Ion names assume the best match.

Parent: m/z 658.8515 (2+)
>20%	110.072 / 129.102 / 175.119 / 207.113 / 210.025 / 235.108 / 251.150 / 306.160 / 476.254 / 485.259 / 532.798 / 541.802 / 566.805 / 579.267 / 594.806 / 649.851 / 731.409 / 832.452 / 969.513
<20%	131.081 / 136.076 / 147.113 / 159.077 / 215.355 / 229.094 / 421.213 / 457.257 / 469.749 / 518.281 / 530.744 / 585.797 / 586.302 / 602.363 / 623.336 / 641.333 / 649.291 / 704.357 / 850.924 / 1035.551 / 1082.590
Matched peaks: 485.259: b4; 832.452: y7; 110.072: Imm-H; 235.108: b2; 649.851: precursor-H2O^2; 969.513: y8; 541.802: y9^2; 129.102: y1-H2O; 476.254: y8-H2O^2; 207.113: a2; 731.409: y6; 532.798: y9-H2O^2; 251.150: LH internal; 586.302: b5; 585.797: b10^2; 1082.590: y9; 457.257: a4; 136.076: Imm-Y; 602.363: y5; 147.113: y1; 623.336: y10^2
Top hit: AYLHTEEAVRK (confidence 99%)
PTMs: none
Molecular formula: C58H93N17O18
Calculated mass: 1315.6884 Da
Matched intensity: 63%
From protein: Magnesium-protoporphyrin IX methyltransferase, putative chloroplast (PPMT, D7FQ20)
Position in protein: 251-261

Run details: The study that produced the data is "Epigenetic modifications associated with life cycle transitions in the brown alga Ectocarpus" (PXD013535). Sample species: Ectocarpus siliculosus. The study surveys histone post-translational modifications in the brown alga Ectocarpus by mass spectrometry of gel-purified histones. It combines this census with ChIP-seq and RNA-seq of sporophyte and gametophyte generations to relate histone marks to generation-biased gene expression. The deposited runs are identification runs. Recorded for this sample: strain: Ec32; material: histones from isolated nuclei; extract: acid-extracted histones, SDS-PAGE gel band, protease digest. Protease for the digest: trypsin. Recorded with HCD fragmentation (instrument: Q Exactive HF-X).